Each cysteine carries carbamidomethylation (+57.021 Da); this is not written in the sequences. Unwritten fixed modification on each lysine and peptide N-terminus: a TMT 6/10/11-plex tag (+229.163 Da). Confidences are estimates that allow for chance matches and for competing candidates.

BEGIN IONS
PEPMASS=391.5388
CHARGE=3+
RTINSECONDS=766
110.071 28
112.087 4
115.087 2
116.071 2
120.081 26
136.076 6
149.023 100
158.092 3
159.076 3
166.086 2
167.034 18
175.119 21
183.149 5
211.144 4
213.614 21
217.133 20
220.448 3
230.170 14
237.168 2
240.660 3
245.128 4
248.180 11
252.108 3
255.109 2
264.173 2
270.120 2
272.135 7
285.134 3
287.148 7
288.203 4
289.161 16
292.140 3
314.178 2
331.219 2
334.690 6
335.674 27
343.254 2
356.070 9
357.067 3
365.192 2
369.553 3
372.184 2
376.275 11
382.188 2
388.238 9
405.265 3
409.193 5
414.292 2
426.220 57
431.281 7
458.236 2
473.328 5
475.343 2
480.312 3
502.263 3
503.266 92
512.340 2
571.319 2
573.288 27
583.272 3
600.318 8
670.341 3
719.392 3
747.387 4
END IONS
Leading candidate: TGDPFHNR (confidence 0.99)
PTMs: only the fixed ones
Chemical formula: C48[13C]4H78N15[15N]O15
Mass error: +0.7 ppm
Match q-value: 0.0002
Organism: Oceanidesulfovibrio marinus
Assignments: 110.071 [imm H], 112.087 [imm R-NH3], 120.081 [imm F], 158.092 [y1-NH3], 175.119 [y1], 213.614 [y3 2+], 217.133 [PF-CO internal], 230.170 [intact tag], 245.128 [PF internal], 252.108 [HN internal], 272.135 [y2-NH3], 285.134 [FH internal], 287.148 [y4 2+], 289.161 [y2], 331.219 [b1], 335.674 [y5 2+], 382.188 [PFH internal], 388.238 [b2], 409.193 [y3-NH3], 426.220 [y3], 503.266 [b3], 573.288 [y4], 600.318 [b4], 670.341 [y5], 719.392 [a5], 747.387 [b5]

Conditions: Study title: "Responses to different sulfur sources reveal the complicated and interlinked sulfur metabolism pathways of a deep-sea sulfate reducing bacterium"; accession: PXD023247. The sample was taken from Oceanidesulfovibrio marinus. A sulfate-reducing bacterium isolated from deep-sea cold seep sediment was grown in sulfate-reducing medium with different added sulfur sources (sulfate, thiosulfate, sulfite, sulfide) or incubated in situ at a cold seep versus the laboratory, and its proteome was compared by TMT-labelled quantitative proteomics. The runs are high-pH reverse-phase fractions of a pooled TMT-labelled peptide mixture. The sample: run type: fraction series; strain: CS1; material: cells. Digestion enzyme: trypsin. How were the spectra acquired? On Q Exactive Plus, using HCD.